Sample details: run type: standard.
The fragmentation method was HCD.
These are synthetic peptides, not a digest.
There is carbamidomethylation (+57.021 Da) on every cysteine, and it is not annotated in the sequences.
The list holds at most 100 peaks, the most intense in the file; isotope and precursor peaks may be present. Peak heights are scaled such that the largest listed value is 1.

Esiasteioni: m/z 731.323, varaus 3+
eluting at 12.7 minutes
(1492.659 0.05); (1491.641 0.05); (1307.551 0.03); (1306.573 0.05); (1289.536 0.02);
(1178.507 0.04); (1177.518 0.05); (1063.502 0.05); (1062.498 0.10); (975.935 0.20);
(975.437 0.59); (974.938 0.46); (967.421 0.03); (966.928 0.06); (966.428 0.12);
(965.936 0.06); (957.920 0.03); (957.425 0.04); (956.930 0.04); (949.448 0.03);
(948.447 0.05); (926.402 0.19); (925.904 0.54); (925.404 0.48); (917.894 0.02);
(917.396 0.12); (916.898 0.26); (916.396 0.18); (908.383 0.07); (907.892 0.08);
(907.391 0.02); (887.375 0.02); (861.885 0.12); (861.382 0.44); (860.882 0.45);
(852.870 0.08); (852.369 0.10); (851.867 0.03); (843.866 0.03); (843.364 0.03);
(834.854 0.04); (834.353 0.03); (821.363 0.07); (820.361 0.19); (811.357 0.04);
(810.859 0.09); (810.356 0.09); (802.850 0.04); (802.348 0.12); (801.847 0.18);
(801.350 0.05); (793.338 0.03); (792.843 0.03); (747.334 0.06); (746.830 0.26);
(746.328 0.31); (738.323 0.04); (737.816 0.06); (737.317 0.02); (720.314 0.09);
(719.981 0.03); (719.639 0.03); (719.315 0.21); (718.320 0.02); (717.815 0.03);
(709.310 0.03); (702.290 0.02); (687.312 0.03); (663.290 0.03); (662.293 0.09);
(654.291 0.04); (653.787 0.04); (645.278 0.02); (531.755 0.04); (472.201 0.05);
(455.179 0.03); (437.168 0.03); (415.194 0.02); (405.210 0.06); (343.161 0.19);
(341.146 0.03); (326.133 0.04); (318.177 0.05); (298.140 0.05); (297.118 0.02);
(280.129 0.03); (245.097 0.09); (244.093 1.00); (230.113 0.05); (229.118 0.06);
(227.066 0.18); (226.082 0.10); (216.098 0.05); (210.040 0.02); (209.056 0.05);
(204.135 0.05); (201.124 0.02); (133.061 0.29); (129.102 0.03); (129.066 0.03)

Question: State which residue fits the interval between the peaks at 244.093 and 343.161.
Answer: With a residue mass of 99.068, valine (V) matches the gap of 99.068.

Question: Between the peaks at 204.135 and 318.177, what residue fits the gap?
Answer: Gap 114.042: asparagine (N), residue mass 114.043.

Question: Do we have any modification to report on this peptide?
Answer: None.

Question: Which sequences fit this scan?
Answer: DQVETQGQEDNKTGPCSNGK
Probability correct: 0.99
Alternatives: none close

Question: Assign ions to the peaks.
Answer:
129.10,y1-H2O
201.12,internal-VE-CO
204.14,y2
216.10,a2
226.08,b2-H2O
227.07,b2-NH3
229.12,internal-VE
230.11,internal-TQ
244.09,b2
245.10,b2 isotope
318.18,y3
326.13,b3-NH3
343.16,b3
405.21,y4
415.19,internal-TQGQ
455.18,b4-NH3
472.20,b4
531.76,y10^2
653.79,y12^2
654.29,y12^2 isotope
662.29,y6
702.29,y7-NH3
709.31,y13-NH3^2
717.82,y13^2
718.32,y13^2 isotope
719.32,y7
720.31,y7 isotope
737.82,y14-NH3^2
738.32,y14-NH3^2 isotope
746.33,y14^2
746.83,y14^2 isotope
747.33,y14^2 2nd isotope
801.35,y15-H2O^2
801.85,y15-NH3^2
802.35,y15-NH3^2 isotope
802.85,y15-NH3^2 2nd isotope
810.36,y15^2
810.86,y15^2 isotope
811.36,y15^2 2nd isotope
820.36,y8
821.36,y8 isotope
852.37,y16-NH3^2
852.87,y16-NH3^2 isotope
860.88,y16^2
861.38,y16^2 isotope
861.89,y16^2 2nd isotope
916.40,y17-H2O^2
916.90,y17-H2O^2 isotope
917.40,y17-H2O^2 2nd isotope
917.89,y17-H2O^2 3rd isotope
925.40,y17^2
925.90,y17^2 isotope
926.40,y17^2 2nd isotope
965.94,y18-H2O^2
966.43,y18-NH3^2
966.93,y18-NH3^2 isotope
967.42,y18-NH3^2 2nd isotope
974.94,y18^2
975.44,y18^2 isotope
975.94,y18^2 2nd isotope
1062.50,y10
1063.50,y10 isotope
1177.52,y11
1289.54,y12-NH3
1306.57,y12
1491.64,y14